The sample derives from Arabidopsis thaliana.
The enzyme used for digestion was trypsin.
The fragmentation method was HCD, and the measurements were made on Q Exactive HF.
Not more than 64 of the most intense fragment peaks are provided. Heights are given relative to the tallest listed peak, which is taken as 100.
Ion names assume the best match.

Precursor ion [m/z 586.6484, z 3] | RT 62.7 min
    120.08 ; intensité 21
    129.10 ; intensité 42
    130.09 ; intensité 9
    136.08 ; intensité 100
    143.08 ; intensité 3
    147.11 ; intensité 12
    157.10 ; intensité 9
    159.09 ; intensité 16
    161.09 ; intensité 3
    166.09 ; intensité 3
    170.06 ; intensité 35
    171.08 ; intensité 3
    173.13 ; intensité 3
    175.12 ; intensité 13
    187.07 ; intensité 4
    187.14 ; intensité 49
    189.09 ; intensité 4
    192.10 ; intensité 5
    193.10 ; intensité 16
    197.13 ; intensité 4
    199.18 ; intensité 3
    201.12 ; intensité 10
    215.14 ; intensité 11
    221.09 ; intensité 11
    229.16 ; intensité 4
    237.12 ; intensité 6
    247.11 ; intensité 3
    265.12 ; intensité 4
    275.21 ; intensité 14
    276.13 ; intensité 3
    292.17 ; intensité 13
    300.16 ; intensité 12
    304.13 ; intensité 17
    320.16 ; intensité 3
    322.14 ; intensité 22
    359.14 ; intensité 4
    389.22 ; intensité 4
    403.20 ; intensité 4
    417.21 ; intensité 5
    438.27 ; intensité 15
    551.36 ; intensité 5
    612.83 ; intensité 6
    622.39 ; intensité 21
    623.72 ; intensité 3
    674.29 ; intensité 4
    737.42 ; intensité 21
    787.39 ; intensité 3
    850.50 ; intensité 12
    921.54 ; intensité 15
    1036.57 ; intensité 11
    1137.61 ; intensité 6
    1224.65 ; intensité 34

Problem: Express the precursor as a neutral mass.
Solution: It comes to 1756.923 Da, via (m/z − 1.00728) × 3.

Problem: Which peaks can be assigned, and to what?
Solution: [(147.11, "y1"), (275.21, "y2"), (438.27, "y3"), (551.36, "y4"), (622.39, "y5"), (737.42, "y6"), (850.50, "y7"), (921.54, "y8"), (1036.57, "y9"), (1137.61, "y10"), (1224.65, "y11"), (612.83, "y11^2"), (157.10, "b2"), (320.16, "b3"), (130.09, "y1-NH3"), (403.20, "b4-H2O"), (129.10, "a2"), (292.17, "a3"), (161.09, "internal ST-CO"), (171.08, "internal ST-H2O"), (173.13, "internal IS-CO"), (187.07, "internal DA"), (187.14, "internal TI-CO"), (189.09, "internal ST"), (193.10, "internal GY-CO"), (197.13, "internal TI-H2O"), (201.12, "internal IS"), (215.14, "internal TI"), (221.09, "internal GY"), (237.12, "internal YT-CO"), (247.11, "internal YT-H2O"), (265.12, "internal YT"), (300.16, "internal DAL"), (304.13, "internal GYT-H2O"), (322.14, "internal GYT"), (136.08, "Y immonium")]

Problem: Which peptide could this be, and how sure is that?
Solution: VGYTISTDALDALYKK
Confidence: confident, 99%

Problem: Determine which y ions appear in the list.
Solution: y1, y2, y3, y4, y5, y6, y7, y8, y9, y10 and y11.

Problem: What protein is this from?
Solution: Dihydrolipoyllysine-residue acetyltransferase component 5 of pyruvate dehydrogenase complex, chloroplastic (EMB3003, Q9C8P0), residues 271 to 286 (shared; other genes: 2).